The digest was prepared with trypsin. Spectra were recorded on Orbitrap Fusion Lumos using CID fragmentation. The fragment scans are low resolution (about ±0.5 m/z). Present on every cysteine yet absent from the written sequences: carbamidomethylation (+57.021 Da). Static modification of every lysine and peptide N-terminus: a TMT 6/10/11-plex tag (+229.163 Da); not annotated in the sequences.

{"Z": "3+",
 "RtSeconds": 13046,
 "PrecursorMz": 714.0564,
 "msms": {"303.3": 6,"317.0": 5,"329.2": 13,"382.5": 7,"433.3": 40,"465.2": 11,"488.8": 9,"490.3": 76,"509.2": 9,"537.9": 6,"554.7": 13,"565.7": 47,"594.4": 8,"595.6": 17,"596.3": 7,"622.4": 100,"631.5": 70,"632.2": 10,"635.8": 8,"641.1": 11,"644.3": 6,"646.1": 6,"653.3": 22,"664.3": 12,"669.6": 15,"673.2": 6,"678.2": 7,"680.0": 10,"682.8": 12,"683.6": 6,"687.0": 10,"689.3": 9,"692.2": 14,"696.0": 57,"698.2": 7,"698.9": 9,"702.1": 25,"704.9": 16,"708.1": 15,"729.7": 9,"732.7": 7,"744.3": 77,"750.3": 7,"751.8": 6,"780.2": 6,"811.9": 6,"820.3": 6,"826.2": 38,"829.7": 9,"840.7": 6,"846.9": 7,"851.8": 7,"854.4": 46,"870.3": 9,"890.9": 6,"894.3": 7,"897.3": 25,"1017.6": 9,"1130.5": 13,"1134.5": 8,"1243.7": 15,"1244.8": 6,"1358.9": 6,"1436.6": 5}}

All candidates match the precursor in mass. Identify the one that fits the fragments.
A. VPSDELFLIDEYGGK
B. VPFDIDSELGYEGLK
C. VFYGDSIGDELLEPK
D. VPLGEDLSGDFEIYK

Best fit: A
The b and y ion matches total 12 for A, 1 for B, 5 for C and 6 for D.

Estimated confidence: 0.99
Ions assigned: b1 (329.2); y2 (433.3); y3 (490.3); b7(2+) (509.2); b8(2+) (565.7); b9(2+) (622.4); y9(2+) (635.8); y4 (653.3); b10(2+) (680.0); y10(2+) (692.2); parent-18(3+) (708.1); b11(2+) (744.3); b12(2+) (826.2); b13(2+) (854.4); y6 (897.3); b7 (1017.6); b8 (1130.5); b9 (1243.7); b9 13C (1244.8)